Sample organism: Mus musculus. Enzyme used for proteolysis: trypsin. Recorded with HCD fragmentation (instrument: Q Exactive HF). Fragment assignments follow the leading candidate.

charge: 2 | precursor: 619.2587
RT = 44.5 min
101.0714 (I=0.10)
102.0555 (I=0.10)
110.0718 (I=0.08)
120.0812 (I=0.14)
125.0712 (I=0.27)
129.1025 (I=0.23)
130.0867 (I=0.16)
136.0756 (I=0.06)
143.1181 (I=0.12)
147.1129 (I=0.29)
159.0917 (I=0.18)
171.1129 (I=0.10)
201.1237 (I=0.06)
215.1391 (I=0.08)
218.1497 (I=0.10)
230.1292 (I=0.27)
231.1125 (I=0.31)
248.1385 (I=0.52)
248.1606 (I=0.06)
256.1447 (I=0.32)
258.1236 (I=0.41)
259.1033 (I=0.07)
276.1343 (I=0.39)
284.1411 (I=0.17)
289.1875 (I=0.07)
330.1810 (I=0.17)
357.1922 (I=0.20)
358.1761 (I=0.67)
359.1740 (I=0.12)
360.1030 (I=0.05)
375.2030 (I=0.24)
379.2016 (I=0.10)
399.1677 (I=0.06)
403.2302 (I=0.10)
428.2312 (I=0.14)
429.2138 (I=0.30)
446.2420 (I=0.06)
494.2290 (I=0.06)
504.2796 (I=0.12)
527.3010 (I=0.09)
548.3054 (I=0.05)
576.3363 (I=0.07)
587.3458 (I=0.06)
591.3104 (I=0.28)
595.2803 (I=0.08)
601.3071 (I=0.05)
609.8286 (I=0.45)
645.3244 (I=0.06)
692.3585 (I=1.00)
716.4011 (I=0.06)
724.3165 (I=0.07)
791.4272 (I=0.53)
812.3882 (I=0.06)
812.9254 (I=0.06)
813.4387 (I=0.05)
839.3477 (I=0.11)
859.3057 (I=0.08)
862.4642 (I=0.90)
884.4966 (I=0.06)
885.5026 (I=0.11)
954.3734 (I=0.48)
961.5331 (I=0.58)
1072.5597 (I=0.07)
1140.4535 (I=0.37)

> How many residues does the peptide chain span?
Residues: 10.

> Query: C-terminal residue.
Lysine (K)

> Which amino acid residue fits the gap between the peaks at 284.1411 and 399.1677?
With a residue mass of 115.0269, aspartate (D) matches the gap of 115.0266.

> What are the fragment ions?
| m/z | ion |
|---|---|
| 147.11 | y1 +K |
| 248.16 | y2 +T |
| 379.20 | y3 +M |
| 494.23 | y4 +D |
| 595.28 | y5 +T |
| 724.32 | y6 +E |
| 839.35 | y7 +D |
| 954.37 | y8 +D |
| 1140.45 | y9 +W |
| 284.14 | b2 +PW |
| 399.17 | b3 +D |
| 859.31 | b7 |
| 129.10 | y1-H2O |
| 130.09 | y1-NH3 |
| 256.14 | a2 |
| 360.10 | DDE internal |
| 102.06 | imm E |
| 159.09 | imm W |

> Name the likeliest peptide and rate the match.
PWDDETDMTK
Certainty: 99%

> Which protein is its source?
Elongation factor 1-beta (Eef1b, O70251), residues 148 to 157 (not unique: other genes encoding it, 1).

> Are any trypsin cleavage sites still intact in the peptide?
None present.

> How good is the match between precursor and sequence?
The m/z calculates to 619.2557, so the error is +4.8 ppm.

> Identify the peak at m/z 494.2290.
m/z 494.2290 is identified as y4, representing the last 4 residues (DMTK), charge 1+.